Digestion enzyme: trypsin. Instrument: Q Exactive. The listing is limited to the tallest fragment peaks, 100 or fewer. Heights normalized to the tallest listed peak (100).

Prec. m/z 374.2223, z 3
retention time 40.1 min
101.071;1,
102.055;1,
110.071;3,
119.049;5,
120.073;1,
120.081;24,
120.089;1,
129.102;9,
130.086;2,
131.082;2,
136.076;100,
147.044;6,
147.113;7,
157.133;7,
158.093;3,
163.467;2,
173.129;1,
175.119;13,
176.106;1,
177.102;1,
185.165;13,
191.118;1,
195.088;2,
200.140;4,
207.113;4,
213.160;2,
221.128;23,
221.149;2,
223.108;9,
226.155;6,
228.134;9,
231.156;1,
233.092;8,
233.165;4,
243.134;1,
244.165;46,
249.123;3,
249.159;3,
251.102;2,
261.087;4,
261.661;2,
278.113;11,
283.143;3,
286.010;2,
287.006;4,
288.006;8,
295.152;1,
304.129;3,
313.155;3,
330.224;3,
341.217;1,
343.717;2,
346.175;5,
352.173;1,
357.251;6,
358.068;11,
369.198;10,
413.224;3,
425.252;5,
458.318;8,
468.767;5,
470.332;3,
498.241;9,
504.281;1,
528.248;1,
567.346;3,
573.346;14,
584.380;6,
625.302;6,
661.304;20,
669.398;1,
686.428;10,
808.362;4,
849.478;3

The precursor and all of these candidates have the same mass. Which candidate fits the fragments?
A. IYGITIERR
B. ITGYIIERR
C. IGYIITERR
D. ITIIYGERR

B.

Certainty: probable, 95%
Peaks accounted for: 102.06 -> E immonium; 136.08 -> Y immonium; 158.09 -> y1-NH3; 175.12 -> y1; 244.17 -> a3; 343.72 -> y5^2+; 425.25 -> y6^2+; 504.28 -> y8^2+; 573.35 -> y4; 669.40 -> y5-NH3; 686.43 -> y5